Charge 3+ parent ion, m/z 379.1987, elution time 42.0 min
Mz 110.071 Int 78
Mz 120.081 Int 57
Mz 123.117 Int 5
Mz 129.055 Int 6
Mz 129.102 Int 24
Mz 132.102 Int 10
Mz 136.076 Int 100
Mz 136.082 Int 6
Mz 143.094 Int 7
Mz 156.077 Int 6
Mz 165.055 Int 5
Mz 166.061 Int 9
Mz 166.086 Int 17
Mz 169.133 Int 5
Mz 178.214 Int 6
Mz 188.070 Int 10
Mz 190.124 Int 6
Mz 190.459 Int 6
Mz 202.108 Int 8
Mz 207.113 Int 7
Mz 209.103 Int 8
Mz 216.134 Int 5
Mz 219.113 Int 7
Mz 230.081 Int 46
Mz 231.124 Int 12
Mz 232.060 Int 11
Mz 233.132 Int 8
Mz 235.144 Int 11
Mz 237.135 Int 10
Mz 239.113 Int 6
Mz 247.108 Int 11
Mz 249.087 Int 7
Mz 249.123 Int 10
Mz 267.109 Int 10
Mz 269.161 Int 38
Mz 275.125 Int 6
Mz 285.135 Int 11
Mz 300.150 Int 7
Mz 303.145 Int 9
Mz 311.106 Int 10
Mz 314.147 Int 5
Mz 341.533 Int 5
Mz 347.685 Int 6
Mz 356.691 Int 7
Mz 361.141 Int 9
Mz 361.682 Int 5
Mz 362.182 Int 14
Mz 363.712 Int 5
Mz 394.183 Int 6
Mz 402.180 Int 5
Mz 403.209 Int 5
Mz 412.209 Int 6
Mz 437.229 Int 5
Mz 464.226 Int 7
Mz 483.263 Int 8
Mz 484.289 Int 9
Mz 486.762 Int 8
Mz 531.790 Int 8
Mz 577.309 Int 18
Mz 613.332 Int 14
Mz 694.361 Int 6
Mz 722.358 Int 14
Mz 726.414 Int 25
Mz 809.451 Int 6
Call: VYM(ox)LESKHL
Assignment confidence: very strong
Other possibilities: n/a
PTMs: oxidation on M3
Calculated monoisotopic mass: 1134.5743 Da
Error: -0.1 ppm
Intensity explained: 36%
Cleavages seen: 6 of 8
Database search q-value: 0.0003
Protein match: Myotubularin-related protein 10 (MTMR10, Q9NXD2)
Species: Homo sapiens
Assigned peaks:
y1: 132.102
y2: 269.161
y4: 484.289
y5: 613.332
y6: 726.414
y6++: 363.712
y7++: 437.229
y7-CH4SO: 809.451
a2: 235.144
H immonium: 110.071
Y immonium: 136.076

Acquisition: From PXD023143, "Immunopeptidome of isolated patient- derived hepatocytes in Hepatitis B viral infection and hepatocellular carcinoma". Species of origin: Homo sapiens. Recorded for this sample: extract: HLA-I bound peptides (immunoprecipitation). No enzymatic digestion preceded the measurement of these peptides. Which instrument and fragmentation? Orbitrap Fusion Lumos and HCD.